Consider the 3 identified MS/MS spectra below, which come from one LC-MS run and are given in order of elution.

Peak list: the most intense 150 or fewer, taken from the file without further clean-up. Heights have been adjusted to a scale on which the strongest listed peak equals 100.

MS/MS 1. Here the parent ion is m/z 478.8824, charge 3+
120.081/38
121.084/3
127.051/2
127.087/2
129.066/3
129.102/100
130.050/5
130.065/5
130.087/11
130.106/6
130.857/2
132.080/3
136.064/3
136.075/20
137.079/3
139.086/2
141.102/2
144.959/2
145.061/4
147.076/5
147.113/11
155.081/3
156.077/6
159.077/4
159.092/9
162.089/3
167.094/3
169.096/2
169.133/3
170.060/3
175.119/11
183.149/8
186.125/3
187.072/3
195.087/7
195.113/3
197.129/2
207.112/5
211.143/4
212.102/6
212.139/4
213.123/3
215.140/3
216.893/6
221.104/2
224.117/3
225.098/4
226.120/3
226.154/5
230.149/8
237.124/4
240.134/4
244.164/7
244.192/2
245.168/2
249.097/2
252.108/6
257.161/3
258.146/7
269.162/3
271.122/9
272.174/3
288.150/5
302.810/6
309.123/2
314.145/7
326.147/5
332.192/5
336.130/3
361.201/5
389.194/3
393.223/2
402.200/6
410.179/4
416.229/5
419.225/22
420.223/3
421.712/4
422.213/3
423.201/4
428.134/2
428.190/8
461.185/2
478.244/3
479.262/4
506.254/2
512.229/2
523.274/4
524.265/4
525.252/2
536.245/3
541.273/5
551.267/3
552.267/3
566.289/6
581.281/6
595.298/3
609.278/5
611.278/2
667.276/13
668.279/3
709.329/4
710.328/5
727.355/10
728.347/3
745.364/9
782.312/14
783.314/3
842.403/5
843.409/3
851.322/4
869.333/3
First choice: MRTYDDSFSGQK
Certainty: 99%
Annotation: 147.113 y1, 332.192 y3, 419.225 y4, 566.289 y5, 288.150 b2, 389.194 b3, 552.267 b4, 667.276 b5, 782.312 b6, 869.333 b7, 129.102 y1-H2O, 130.087 y1-NH3, 257.161 y2-H2O, 258.146 y2-NH3, 402.200 y4-NH3, 271.122 b2-NH3, 136.064 b2-NH3++, 851.322 b7-H2O, 361.201 a3, 524.265 a4, 536.245 internal-RTYD, 120.081 F immonium, 136.075 Y immonium, 121.084 F immonium isotope, 137.079 Y immonium isotope, 668.279 b5 isotope, 783.314 b6 isotope

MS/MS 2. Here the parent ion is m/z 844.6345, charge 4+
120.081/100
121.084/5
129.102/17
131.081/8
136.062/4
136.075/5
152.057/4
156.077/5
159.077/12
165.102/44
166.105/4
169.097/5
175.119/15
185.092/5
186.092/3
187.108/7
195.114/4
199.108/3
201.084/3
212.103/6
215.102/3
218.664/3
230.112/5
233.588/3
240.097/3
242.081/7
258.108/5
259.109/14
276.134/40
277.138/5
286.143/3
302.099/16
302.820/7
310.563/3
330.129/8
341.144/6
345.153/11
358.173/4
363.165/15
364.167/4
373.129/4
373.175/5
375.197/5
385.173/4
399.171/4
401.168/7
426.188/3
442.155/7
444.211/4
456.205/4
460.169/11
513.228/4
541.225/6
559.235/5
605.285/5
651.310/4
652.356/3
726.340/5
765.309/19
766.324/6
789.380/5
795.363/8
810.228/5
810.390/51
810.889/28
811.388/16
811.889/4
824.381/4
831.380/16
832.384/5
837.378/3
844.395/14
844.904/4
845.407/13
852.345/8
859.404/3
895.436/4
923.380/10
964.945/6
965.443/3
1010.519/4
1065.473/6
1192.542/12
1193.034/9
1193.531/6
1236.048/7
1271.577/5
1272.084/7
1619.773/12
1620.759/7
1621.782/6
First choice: FQSAADDVASPSAEAGHDPAPTRHEPETEAER
Certainty: 90%
Annotation: 175.119 y1, 375.197 y3, 605.285 y5, 831.380 y7, 726.340 y12++, 1619.773 y14, 810.390 y14++, 964.945 y17++, 1192.542 y22++, 795.363 y22+++, 1236.048 y23++, 824.381 y23+++, 1271.577 y24++, 276.134 b2, 363.165 b3, 358.173 y3-NH3, 259.109 b2-NH3, 345.153 b3-H2O, 131.081 internal-SA-CO, 159.077 internal-SA, 169.097 internal-PA, 185.092 internal-SP, 187.108 internal-DV-CO, 199.108 internal-PT, 201.084 internal-AE, 212.103 internal-SAA-H2O, 215.102 internal-DV, 230.112 internal-SAA, 258.108 internal-AAD, 302.099 internal-ADD, 330.129 internal-DDV, 385.173 internal-PSAE, 401.168 internal-ADDV, 456.205 internal-PSAEA, 513.228 internal-PSAEAG, 120.081 F immonium, 121.084 F immonium isotope, 277.138 b2 isotope, 364.167 b3 isotope, 810.889 y14++ isotope, 811.388 y14++ 2nd isotope, 811.889 y14++ 3rd isotope, 832.384 y7 isotope, 965.443 y17++ isotope, 1193.034 y22++ isotope, 1193.531 y22++ 2nd isotope, 1272.084 y24++ isotope

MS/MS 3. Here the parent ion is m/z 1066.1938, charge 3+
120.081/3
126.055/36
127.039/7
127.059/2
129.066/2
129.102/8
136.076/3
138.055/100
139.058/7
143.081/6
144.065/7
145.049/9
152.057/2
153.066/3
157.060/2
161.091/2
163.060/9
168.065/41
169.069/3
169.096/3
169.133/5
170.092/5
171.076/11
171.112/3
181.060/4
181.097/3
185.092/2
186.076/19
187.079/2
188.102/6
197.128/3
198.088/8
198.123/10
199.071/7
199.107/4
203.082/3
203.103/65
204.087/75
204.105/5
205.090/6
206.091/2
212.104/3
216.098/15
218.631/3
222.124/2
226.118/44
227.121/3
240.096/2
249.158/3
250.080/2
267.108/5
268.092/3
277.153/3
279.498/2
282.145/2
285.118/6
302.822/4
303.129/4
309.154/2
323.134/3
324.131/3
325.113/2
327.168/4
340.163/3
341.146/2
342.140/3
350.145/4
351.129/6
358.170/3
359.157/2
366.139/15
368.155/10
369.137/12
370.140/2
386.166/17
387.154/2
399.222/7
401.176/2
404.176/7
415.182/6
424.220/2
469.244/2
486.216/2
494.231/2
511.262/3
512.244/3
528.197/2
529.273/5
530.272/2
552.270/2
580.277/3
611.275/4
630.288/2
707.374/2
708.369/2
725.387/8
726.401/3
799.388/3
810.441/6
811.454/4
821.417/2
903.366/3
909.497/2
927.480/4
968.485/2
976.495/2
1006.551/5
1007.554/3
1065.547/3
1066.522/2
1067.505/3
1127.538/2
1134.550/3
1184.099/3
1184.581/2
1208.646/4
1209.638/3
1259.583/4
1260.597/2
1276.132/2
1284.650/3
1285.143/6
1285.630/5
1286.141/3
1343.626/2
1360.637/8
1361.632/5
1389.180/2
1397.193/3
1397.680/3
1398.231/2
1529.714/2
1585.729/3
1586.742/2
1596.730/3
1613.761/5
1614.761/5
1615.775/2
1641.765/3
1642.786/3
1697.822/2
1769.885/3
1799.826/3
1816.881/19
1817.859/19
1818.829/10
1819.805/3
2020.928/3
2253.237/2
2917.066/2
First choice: QSSTPQPTTDASSQDRSITPAIKQNGTPVPS
Certainty: 90%
Annotation: 203.103 y2, 399.222 y4, 799.388 y8, 927.480 y9, 1208.646 y12, 1284.650 y25++, 1397.193 y27++, 216.098 b2, 303.129 b3, 404.176 b4, 185.092 y2-H2O, 1276.132 y25-NH3++, 198.088 b2-H2O, 199.071 b2-NH3, 285.118 b3-H2O, 386.166 b4-H2O, 387.154 b4-NH3, 611.275 b6-H2O, 188.102 a2, 309.154 internal-TPQ-H2O, 327.168 internal-TPQ, 401.176 internal-QNGT, 415.182 internal-PTTD, 424.220 internal-TPQP, 486.216 internal-PTTDA, 204.105 y2 isotope, 1285.143 y25++ isotope

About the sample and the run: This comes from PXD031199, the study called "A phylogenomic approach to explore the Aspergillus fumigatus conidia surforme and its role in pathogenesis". Trypsin shaving of the conidial surface of four Aspergillus species (A. fumigatus, A. fischeri, A. oerlinghausenensis, A. lentulus) in resting and swollen (4 h germinated) conidia. The aim is to find surface proteins unique to A. fumigatus. Three biological replicates per species. Trypsin shaving of 1e9 conidia for 5 min at 37 C, filtered, acidified, dried; nanoLC (C18, 90 min gradient) on Q Exactive HF, Top15 DDA, positive mode. Sample conditions: material: conidial surface peptides (trypsin shaving); medium: potato dextrose agar. The proteins underwent trypsin digestion. Tandem mass spectra were obtained on Q Exactive HF.